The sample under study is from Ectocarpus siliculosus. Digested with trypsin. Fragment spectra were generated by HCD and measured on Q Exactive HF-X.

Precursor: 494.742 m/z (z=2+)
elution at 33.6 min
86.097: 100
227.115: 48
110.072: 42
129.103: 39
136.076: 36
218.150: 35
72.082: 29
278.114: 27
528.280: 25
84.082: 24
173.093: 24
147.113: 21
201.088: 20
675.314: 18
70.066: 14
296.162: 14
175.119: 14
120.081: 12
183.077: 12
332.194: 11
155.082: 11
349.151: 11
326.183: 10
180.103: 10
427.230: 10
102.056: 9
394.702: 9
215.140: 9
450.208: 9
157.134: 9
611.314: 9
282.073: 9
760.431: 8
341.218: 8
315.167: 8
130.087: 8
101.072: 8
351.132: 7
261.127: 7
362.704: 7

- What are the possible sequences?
  EALM[Oxidation]TTVHA
Match confidence: very strong

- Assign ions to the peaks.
  86.10 (L/I immonium), 227.12 (y(2)), 110.07 (H immonium), 72.08 (V immonium), 528.28 (y(5)), 173.09 (a(2)), 201.09 (b(2)), 675.31 (y(6)), 296.16 (b(3)-H2O), 183.08 (b(2)-H2O), 326.18 (y(3)), 427.23 (y(4)), 102.06 (a(1)), 394.70 (y(7)++), 611.31 (y(6)-CH4SO), 261.13 (int(LM[Oxidation])), 362.70 (y(7)-CH4SO++)

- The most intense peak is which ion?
  Ion L/I immonium is the peak at m/z 86.097: the immonium ion of leucine or isoleucine.